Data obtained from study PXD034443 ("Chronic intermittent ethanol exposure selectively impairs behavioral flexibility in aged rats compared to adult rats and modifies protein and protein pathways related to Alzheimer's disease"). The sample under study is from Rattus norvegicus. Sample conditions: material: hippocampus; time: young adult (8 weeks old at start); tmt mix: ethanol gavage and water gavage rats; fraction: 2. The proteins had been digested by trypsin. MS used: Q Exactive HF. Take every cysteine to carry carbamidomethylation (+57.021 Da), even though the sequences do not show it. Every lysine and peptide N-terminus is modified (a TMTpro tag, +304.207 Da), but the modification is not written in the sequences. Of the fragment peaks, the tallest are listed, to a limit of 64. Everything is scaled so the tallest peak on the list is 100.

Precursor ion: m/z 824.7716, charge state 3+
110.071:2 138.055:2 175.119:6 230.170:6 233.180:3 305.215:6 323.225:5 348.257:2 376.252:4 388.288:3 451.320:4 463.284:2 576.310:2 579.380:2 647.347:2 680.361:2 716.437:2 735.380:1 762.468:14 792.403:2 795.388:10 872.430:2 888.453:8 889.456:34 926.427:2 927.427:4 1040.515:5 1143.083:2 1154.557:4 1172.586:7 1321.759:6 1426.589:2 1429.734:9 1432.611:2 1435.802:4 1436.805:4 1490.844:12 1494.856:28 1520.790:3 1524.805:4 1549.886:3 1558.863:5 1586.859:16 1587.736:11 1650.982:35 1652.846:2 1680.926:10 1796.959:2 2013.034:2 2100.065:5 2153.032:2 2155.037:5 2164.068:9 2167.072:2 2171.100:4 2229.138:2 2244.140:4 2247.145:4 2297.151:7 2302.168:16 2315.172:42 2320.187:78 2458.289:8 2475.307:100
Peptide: ASSEDMLNKPGSASSGVAR (confidence 90%)
Modifications: only the fixed ones
Formula: C90[13C]14H176N26[15N]4O36S
Monoisotopic mass: 2471.2935 Da
Explained intensity: 6%
Protein match: Sperm antigen with calponin homology and coiled-coil domains 1 (Specc1, A0A0G2K5D7)
Explained peaks: 175.12 = y1, 305.22 = intact tag, 348.26 = a1, 376.25 = b1, 463.28 = b2, 576.31 = y6, 647.35 = y7, 888.45 = y10, 1040.52 = y18-NH3++